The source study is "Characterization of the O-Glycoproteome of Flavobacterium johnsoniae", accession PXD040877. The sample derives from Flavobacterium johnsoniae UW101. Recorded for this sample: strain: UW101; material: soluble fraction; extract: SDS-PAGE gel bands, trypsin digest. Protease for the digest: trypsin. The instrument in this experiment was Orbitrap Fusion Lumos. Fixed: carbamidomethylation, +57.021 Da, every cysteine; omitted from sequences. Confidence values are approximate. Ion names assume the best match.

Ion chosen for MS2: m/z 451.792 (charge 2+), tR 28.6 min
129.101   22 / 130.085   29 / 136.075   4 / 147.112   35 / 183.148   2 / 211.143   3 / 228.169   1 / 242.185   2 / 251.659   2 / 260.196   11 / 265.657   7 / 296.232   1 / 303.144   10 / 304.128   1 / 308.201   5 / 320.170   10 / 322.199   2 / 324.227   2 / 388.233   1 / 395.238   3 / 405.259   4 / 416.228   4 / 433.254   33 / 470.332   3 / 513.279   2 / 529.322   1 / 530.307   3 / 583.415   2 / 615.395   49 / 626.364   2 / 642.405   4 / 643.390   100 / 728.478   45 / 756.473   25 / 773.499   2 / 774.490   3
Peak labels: 147.112 is y1 | 260.196 is y2 | 470.332 is y4 | 583.415 is y5 | 320.170 is b2 | 433.254 is b3 | 530.307 is b4 | 265.657 is b4 2+ | 643.390 is b5 | 322.199 is b5 2+ | 756.473 is b6 | 129.101 is y1-H2O | 130.085 is y1-NH3 | 242.185 is y2-H2O | 303.144 is b2-NH3 | 416.228 is b3-NH3 | 513.279 is b4-NH3 | 626.364 is b5-NH3 | 405.259 is a3 | 615.395 is a5 | 728.478 is a6 | 183.148 is internal IP-CO | 211.143 is internal IP | 324.227 is internal IPL | 136.075 is immonium Y
Candidate peptides: {"YRIPLIK": "medium", "YRIPLLK": "very low"}